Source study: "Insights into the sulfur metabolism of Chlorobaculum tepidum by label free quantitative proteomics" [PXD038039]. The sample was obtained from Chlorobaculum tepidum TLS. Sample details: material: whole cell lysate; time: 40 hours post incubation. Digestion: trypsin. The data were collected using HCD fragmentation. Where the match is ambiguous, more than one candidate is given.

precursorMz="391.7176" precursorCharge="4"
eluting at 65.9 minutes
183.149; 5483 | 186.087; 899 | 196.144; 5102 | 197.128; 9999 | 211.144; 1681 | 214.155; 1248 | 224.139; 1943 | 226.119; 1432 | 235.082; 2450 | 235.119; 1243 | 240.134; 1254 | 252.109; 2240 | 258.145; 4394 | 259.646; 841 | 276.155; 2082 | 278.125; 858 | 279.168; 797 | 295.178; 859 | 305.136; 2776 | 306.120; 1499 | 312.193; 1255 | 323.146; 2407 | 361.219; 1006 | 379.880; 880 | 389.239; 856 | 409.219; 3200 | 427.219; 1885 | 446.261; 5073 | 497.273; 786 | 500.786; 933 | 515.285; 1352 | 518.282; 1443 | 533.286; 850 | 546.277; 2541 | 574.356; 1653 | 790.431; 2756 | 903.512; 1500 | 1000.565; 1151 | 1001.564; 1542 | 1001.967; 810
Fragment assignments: 276.155 y2 +EK | 389.239 y3 +L | 446.261 y4 +G | 574.356 y5 +K | 790.431 y7 +TD | 903.512 y8 +L | 1000.565 y9 +P | 500.786 y9++ | 379.880 y10+++ +H | 258.145 y2-H2O | 279.168 y5-NH3++ | 224.139 b2-H2O | 295.178 b3-H2O | 409.219 b4-H2O | 546.277 b5-H2O | 214.155 a2 | 312.193 PLT internal | 323.146 ANH internal | 427.219 PLTD internal
Top hit: QLANHPLTDKGLEK
Confidence in the match: 99%
Alternative assignments: nothing close
Modifications: none; Formula: C68H114N20O22; Calculated monoisotopic mass: 1562.8417 Da; Mass error: -0.2 ppm; Share of listed intensity explained: 45%; Taxon: Chlorobaculum tepidum; Measured neutral mass: 1562.841 Da